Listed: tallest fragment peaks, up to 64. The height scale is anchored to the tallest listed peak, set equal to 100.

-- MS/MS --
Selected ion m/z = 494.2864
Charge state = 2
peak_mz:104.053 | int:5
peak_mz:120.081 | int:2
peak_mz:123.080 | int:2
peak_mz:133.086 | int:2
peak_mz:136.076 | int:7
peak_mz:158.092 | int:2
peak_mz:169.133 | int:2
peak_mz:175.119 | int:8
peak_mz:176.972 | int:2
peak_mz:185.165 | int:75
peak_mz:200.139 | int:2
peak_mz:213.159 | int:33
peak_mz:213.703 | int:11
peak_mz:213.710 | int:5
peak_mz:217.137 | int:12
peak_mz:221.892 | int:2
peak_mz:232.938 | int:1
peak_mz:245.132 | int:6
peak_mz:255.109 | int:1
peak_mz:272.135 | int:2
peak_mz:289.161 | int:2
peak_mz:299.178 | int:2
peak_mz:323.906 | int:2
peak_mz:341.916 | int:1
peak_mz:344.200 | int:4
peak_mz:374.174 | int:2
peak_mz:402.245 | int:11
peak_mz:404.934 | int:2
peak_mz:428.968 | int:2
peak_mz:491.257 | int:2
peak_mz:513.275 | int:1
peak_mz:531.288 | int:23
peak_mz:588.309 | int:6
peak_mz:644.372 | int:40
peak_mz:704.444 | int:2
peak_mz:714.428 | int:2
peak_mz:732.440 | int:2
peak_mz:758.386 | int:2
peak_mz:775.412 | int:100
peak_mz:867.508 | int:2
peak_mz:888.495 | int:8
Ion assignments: imm. M = 104.053 | y1-NH3 = 158.092 | y1 = 175.119 | a2 = 185.165 | b2 = 213.159 | internal IM-CO = 217.137 | internal IM = 245.132 | y2-NH3 = 272.135 | y2 = 289.161 | b3 = 344.200 | internal MLE = 374.174 | y3 = 402.245 | y4-H2O = 513.275 | y4 = 531.288 | y5 = 644.372 | y6-NH3 = 758.386 | y6 = 775.412 | y7 = 888.495
Assignment: VIMLELNR, probability 99%
Mods: none
Chemical formula: C43H78N12O12S
Theoretical neutral mass: 986.5583 Da
Share of listed intensity explained: 84%
Backbone bonds with an ion: 7 of 7
Protein: NAD(P)H-quinone oxidoreductase subunit H (ndhH, P27724)
Protein positions: 103-110
Organism: Synechocystis sp.
Order taken from the database: none

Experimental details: The sample is from Synechocystis sp. PCC 6803. Recorded for this sample: strain: PCC 6803 wild type; material: cells; genotype: wild type carrying rhamnose-inducible FLAG-tagged protein plasmid; medium: CD medium, high-density cultivation; time: 24 h after rhamnose induction; extract: anti-FLAG co-immunoprecipitation eluate. Protease for the digest: trypsin. Spectra were acquired on Q Exactive HF. Where isotope peaks gave a fragment's charge, it was converted to its singly charged m/z.